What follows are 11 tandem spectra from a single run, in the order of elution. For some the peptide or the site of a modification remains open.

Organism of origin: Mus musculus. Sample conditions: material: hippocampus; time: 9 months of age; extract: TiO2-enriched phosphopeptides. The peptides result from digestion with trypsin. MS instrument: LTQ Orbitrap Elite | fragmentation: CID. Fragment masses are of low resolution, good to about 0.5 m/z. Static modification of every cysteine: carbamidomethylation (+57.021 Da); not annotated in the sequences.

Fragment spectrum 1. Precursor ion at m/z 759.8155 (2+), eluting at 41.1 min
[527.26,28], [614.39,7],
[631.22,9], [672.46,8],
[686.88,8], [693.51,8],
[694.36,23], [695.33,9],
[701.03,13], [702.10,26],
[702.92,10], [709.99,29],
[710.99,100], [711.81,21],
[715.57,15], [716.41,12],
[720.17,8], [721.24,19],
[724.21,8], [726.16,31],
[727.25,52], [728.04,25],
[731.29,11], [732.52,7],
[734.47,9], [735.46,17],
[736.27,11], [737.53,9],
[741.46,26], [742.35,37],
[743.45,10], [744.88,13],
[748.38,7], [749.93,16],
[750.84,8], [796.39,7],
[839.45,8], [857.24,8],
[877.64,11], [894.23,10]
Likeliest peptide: SNATNSSYS(ph)PPTGR (70%) or SNATNS(ph)SYSPPTGR (10%) or SNATNSS(ph)YSPPTGR (5%)
The fragments leave the site open.
Protein match: Rho guanine nucleotide exchange factor TIAM1 (Tiam1, Q60610)
Fragment matches for the first candidate: 527.26 [y5], 694.36 [y6], 695.33 [y6 13C], 710.99 [precursor-H3PO4^2], 839.45 [y7-H2O], 857.24 [y7], 894.23 [b9-H3PO4]

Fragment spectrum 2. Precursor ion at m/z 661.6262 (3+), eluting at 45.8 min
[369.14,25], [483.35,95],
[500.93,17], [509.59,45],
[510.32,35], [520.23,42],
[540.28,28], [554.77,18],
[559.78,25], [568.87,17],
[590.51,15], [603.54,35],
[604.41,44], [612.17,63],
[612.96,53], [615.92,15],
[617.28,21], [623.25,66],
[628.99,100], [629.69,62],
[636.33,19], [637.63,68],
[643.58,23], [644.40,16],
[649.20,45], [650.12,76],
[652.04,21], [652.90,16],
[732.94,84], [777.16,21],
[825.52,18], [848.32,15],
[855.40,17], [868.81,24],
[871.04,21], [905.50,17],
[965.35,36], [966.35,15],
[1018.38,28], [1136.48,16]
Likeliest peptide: KSHSS(ph)PSLNPDAS(ph)PVTAK (30%) or KSHSSPS(ph)LNPDAS(ph)PVTAK (10%) or KS(ph)HSSPSLNPDAS(ph)PVTAK (10%) or KSHS(ph)SPSLNPDAS(ph)PVTAK (10%)
The fragments leave the site open.
Fragment matches for the first candidate: 483.35 [y9^2], 500.93 [b9-H2O^2], 509.59 [b9^2 or b10-H3PO4^2], 540.28 [y10^2], 615.92 [b11^2], 628.99 [precursor-H3PO4^3], 965.35 [y9], 966.35 [y9 13C], 1018.38 [b9]

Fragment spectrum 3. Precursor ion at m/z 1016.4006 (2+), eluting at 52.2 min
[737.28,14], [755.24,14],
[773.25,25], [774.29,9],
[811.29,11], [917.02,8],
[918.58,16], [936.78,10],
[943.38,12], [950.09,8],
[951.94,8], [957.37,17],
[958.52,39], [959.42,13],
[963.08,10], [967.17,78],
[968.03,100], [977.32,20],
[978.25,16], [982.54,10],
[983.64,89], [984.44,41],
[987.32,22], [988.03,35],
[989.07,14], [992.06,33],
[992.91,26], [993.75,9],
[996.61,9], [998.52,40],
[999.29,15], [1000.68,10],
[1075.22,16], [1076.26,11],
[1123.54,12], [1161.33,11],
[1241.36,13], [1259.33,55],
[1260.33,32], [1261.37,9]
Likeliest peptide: M(ox)GPSSSPIPSPS(ph)PS(ph)PTDSK (50%) or M(ox)GPSSSPIPSPS(ph)PSPTDS(ph)K (15%) or M(ox)GPSSSPIPSPSPS(ph)PTDS(ph)K (5%) or M(ox)GPSSSPIPSPS(ph)PSPT(ph)DSK (5%)
The fragments leave the site open.
Fragment matches for the first candidate: 755.24 [b8-H2O], 773.25 [b8], 774.29 [b8 13C], 811.29 [y7], 957.37 [b10], 967.17 [precursor-H3PO4^2], 977.32 [y9-H3PO4], 978.25 [y8], 1075.22 [y9], 1076.26 [y9 13C], 1161.33 [y11-H3PO4], 1241.36 [y11-H2O], 1259.33 [y11], 1260.33 [y11 13C]

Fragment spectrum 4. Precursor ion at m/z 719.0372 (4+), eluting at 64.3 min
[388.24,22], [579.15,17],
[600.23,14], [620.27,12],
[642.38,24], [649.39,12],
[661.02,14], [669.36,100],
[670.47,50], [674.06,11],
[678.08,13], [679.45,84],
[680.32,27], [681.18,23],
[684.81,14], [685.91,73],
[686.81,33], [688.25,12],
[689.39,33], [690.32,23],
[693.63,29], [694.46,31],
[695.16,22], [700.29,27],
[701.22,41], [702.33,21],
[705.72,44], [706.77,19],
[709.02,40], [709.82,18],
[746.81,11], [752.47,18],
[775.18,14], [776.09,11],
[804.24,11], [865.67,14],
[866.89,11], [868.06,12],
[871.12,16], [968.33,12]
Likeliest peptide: EIEDLSQS(ph)QS(ph)PESETDYPVSTDTR (40%) or EIEDLS(ph)QSQS(ph)PESETDYPVSTDTR (30%) or EIEDLS(ph)QS(ph)QSPESETDYPVSTDTR (5%) or EIEDLSQSQS(ph)PES(ph)ETDYPVSTDTR (5%)
The fragments leave the site open.
Protein match: Neurobeachin (Nbea, Q9EPN1)
Fragment matches for the first candidate: 388.24 [y7^2], 579.15 [y5], 600.23 [b5], 642.38 [y11^2], 669.36 [b6-H2O], 670.47 [b6-H2O 13C], 685.91 [y12^2], 694.46 [precursor-H3PO4^4], 746.81 [b13-H3PO4^2], 752.47 [b12^2], 968.33 [b16^2]

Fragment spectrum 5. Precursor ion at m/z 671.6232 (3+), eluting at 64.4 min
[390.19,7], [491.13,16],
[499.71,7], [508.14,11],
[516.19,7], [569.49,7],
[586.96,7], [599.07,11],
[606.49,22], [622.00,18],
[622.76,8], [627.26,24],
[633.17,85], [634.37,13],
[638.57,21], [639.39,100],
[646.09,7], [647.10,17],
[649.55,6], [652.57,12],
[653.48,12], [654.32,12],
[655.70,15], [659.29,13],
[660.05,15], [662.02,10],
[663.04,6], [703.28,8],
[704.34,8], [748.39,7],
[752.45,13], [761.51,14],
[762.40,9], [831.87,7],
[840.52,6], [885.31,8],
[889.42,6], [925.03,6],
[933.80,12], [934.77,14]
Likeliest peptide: EPNSENVDIS(ph)SGGGVTGWK (70%) or EPNSENVDISS(ph)GGGVTGWK (30%)
The fragments leave the site open.
Protein match: Ras-related protein Rab-10 (Rab10, P61027)
Fragment matches for the first candidate: 390.19 [y3], 491.13 [y4], 508.14 [y10^2], 606.49 [b12-H3PO4^2], 639.39 [precursor-H3PO4^3], 646.09 [b12-H2O^2], 647.10 [y6], 655.70 [b12^2], 703.28 [b14-H2O^2], 761.51 [y8 or b15^2], 831.87 [b17-H2O^2], 885.31 [b8], 925.03 [b18-H2O^2]

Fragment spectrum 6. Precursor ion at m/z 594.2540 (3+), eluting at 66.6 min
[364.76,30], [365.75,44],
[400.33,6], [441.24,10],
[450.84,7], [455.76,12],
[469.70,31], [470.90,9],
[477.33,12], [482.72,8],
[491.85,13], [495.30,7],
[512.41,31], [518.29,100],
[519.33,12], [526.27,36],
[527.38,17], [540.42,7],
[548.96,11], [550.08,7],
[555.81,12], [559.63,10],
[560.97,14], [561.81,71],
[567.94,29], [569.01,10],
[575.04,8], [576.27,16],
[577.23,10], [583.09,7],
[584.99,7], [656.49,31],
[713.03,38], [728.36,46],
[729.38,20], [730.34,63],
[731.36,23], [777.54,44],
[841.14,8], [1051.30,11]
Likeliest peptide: SQS(ph)PS(ph)PPPLPEDLEK (50%) or S(ph)QS(ph)PSPPPLPEDLEK (20%) or S(ph)QSPS(ph)PPPLPEDLEK (15%)
The fragments leave the site open.
Protein match: Apoptotic chromatin condensation inducer in the nucleus (Acin1, Q9JIX8)
Fragment matches for the first candidate: 365.75 [y6^2], 469.70 [b8^2], 477.33 [b9-H3PO4^2], 526.27 [b9^2], 561.81 [precursor-H3PO4^3], 567.94 [y10^2], 575.04 [b10^2], 730.34 [y6], 731.36 [y6 13C], 841.14 [b7], 1051.30 [b9]

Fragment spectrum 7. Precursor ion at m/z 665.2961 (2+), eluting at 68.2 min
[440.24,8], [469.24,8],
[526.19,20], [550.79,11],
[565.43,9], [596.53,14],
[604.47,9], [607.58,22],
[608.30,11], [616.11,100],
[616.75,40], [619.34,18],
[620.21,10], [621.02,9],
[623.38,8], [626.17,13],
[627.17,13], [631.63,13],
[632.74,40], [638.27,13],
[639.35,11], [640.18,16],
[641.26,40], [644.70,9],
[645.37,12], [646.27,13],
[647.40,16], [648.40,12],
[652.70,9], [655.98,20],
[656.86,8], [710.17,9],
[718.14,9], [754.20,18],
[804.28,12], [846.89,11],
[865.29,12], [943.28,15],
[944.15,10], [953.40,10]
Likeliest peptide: DNFAQDLGT(ph)LR (99%)
Share of listed intensity explained: 29% | Protein match: Glial fibrillary acidic protein (Gfap, P03995)
Fragment matches: 469.24 [y3], 526.19 [y4], 550.79 [y9^2], 616.11 [precursor-H3PO4^2], 754.20 [y6], 804.28 [b7], 865.29 [y7-NH3], 953.40 [y8]

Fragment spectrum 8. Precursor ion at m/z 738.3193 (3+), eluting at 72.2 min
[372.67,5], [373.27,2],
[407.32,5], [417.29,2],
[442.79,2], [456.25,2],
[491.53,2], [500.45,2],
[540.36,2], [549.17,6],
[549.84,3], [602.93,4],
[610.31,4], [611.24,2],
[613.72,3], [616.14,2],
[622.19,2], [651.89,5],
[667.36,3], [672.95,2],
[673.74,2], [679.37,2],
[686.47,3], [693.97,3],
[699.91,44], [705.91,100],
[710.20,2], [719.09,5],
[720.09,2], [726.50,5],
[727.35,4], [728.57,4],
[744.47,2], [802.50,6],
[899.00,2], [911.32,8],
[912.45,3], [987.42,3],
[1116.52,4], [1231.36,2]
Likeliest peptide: TPPSNLS(ph)PIEDAS(ph)PTEELR (85%)
Share of listed intensity explained: 66%
Fragment matches: 372.67 [y6^2], 407.32 [y7-H3PO4^2], 417.29 [y3], 442.79 [y8-H3PO4^2], 549.17 [y9^2], 602.93 [b12-H3PO4^2], 610.31 [b6], 611.24 [b6 13C], 613.72 [y10^2], 651.89 [b12^2], 679.37 [b7-H3PO4], 686.47 [b13-H3PO4^2], 705.91 [precursor-H3PO4^3], 719.09 [y12^2], 744.47 [y6], 802.50 [y13^2], 911.32 [y7], 912.45 [y7 13C], 987.42 [b9], 1116.52 [b10]

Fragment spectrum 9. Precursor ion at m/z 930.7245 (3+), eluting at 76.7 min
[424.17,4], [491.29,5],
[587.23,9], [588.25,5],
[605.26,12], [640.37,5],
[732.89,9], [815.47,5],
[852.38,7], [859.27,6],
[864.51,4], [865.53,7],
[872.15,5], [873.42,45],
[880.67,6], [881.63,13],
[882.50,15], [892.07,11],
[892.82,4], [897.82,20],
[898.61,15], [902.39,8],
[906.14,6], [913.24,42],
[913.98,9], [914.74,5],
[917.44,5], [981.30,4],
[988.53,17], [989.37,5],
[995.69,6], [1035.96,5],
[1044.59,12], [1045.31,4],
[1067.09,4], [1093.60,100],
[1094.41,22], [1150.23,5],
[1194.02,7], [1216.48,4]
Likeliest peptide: GAIYSIPISEDGGGGSS(ph)T(ph)PEDPAEAPR (25%) or GAIYSIPISEDGGGGS(ph)ST(ph)PEDPAEAPR (20%) or GAIYSIPIS(ph)EDGGGGSST(ph)PEDPAEAPR (20%) or GAIYSIPISEDGGGGS(ph)S(ph)TPEDPAEAPR (10%)
The fragments leave the site open.
Fragment matches for the first candidate: 491.29 [y9^2], 587.23 [b6-H2O], 588.25 [b6-H2O 13C], 605.26 [b6], 640.37 [y6], 815.47 [b8], 902.39 [b9], 981.30 [y9], 988.53 [y19^2], 1035.96 [y20-H2O^2], 1044.59 [y21-H3PO4^2 or y20^2], 1067.09 [b21-H2O^2], 1093.60 [y21^2], 1150.23 [y22^2]

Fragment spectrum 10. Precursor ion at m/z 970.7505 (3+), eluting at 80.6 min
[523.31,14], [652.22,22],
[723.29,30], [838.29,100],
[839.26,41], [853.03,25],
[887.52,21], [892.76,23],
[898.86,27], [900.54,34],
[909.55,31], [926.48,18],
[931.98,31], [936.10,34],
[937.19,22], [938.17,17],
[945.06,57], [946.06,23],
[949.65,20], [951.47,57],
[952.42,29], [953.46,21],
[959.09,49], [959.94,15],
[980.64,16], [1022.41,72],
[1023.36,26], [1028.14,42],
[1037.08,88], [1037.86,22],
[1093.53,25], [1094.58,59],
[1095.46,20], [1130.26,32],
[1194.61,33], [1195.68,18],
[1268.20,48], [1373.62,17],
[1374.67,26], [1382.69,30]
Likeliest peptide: SEPSS(ph)PDHGSSAIEQDLAALDAEM(ox)TQK (50%) or SEPS(ph)SPDHGSSAIEQDLAALDAEM(ox)TQK (15%) or S(ph)EPSSPDHGSSAIEQDLAALDAEM(ox)TQK (15%)
The fragments leave the site open.
Fragment matches for the first candidate: 523.31 [y4], 652.22 [y5], 723.29 [y6], 838.29 [y7], 839.26 [y7 13C], 853.03 [b16^2], 898.86 [y25^3], 900.54 [b17-H2O^2], 909.55 [b17^2], 945.06 [b18^2], 951.47 [y8], 952.42 [y8 13C], 980.64 [b19^2], 1022.41 [y9], 1023.36 [y9 13C], 1028.14 [b20-H2O^2], 1037.08 [b20^2], 1093.53 [y10], 1094.58 [b21^2], 1130.26 [b22^2 or b11-H2O], 1194.61 [b23^2], 1268.20 [b24^2], 1373.62 [b26-H2O^2], 1382.69 [b26^2]

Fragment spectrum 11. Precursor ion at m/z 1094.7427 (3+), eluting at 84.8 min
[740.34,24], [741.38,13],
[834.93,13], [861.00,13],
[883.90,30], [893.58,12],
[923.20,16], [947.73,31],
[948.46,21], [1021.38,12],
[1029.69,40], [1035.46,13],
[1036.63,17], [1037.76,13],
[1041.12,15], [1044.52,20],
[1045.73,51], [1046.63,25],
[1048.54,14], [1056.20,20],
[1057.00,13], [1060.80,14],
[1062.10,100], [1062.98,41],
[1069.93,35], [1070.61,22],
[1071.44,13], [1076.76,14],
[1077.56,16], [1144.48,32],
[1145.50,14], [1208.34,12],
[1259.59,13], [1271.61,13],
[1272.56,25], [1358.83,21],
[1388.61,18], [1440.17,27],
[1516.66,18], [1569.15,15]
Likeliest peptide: (pyro)-QGVDDIEKFEDEGAGFEES(ph)S(ph)ETGDYEEK (40%) or (pyro)-QGVDDIEKFEDEGAGFEES(ph)SET(ph)GDYEEK (15%) or (pyro)-QGVDDIEKFEDEGAGFEESS(ph)ET(ph)GDYEEK (10%) or (pyro)-QGVDDIEKFEDEGAGFEES(ph)SETGDY(ph)EEK (10%)
The fragments leave the site open.
Fragment matches for the first candidate: 740.34 [y6 or b7], 834.93 [y14-H3PO4^2], 861.00 [b16^2], 883.90 [y14^2], 947.73 [y16^2], 1062.10 [precursor-H3PO4^3], 1069.93 [y18^2], 1144.48 [b10], 1145.50 [b10 13C], 1208.34 [y20^2], 1259.59 [b11], 1388.61 [b12], 1516.66 [b14]